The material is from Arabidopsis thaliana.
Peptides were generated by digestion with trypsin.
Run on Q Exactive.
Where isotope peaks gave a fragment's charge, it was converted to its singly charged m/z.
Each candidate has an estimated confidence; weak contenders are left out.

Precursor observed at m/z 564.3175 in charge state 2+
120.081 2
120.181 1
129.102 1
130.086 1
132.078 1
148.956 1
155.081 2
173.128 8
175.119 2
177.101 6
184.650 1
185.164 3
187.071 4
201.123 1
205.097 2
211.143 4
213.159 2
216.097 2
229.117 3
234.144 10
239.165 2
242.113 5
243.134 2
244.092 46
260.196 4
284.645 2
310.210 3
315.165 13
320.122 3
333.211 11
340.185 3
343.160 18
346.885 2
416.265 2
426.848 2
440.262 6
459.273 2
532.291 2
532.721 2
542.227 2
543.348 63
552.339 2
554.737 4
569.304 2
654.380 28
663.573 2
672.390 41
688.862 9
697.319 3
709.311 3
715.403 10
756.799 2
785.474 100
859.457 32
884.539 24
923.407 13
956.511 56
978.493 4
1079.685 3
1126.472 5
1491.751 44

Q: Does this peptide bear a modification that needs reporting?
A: No, there is none to report.

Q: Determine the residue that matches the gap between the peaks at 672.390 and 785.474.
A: It works out to 113.084, which fits leucine or isoleucine (L/I) (residue mass 113.084).

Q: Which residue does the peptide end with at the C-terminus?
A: Lysine, i.e. K.

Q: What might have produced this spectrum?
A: GGEVIEPLVSK (99%)

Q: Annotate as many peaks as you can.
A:
m/z 129.10: y1-H2O
m/z 130.09: y1-NH3
m/z 185.16: internal-VI-CO
m/z 187.07: internal-GE
m/z 201.12: internal-EV-CO
m/z 211.14: internal-PL
m/z 213.16: internal-VI
m/z 216.10: a3
m/z 229.12: internal-EV
m/z 234.14: y2
m/z 243.13: internal-IE
m/z 244.09: b3
m/z 310.21: internal-PLV
m/z 315.17: a4
m/z 333.21: y3
m/z 340.19: internal-IEP
m/z 343.16: b4
m/z 543.35: y5
m/z 654.38: y6-H2O
m/z 672.39: y6
m/z 785.47: y7
m/z 884.54: y8

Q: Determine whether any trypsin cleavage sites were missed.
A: No.

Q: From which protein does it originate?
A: Valine--tRNA ligase, chloroplastic/mitochondrial 2 (EMB2247, F4KE63), residues 413 to 423; it is shared, with other genes numbering 3.

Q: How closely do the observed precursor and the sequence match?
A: The calculated m/z is 564.3190, so the error is -2.6 ppm.